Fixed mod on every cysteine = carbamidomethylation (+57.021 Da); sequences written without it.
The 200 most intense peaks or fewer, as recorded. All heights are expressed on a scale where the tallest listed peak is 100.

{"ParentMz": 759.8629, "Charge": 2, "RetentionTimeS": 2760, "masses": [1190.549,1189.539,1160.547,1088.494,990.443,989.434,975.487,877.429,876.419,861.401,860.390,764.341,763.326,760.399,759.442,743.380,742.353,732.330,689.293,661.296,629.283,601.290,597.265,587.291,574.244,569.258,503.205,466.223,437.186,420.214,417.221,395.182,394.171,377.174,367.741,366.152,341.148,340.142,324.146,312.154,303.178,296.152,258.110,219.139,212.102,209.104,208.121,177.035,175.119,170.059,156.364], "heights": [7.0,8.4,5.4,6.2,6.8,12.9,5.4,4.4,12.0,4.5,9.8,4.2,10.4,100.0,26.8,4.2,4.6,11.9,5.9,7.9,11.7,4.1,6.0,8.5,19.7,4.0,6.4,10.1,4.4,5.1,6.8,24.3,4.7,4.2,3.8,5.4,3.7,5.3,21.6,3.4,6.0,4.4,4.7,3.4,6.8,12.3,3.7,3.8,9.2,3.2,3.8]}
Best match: DGSVNAVLSSGDGGAGR
ID confidence: 90%
Modifications: none
Chemical formula: C59H99N21O26
Precursor mass error: +2.8 ppm
Share of listed intensity explained: 11%
Backbone bonds with an ion: 6 of 16
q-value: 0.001
Organism: Cupriavidus metallidurans
Precursor neutral mass: 1517.711 Da
Explained peaks: {"175.119": "y(1)", "303.178": "y(3)", "417.221": "y(5)", "763.326": "y(9)", "876.419": "y(10)", "975.487": "y(11)", "877.429": "y(10) isotope"}

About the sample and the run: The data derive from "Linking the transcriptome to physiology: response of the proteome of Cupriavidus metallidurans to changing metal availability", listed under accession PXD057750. Species of origin: Cupriavidus metallidurans CH34. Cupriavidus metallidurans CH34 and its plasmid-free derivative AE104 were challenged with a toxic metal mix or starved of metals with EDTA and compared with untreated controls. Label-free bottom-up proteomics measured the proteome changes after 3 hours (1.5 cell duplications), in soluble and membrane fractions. The peptides come from proteins digested with trypsin. Which instrument and fragmentation? Orbitrap Exploris 480 and HCD.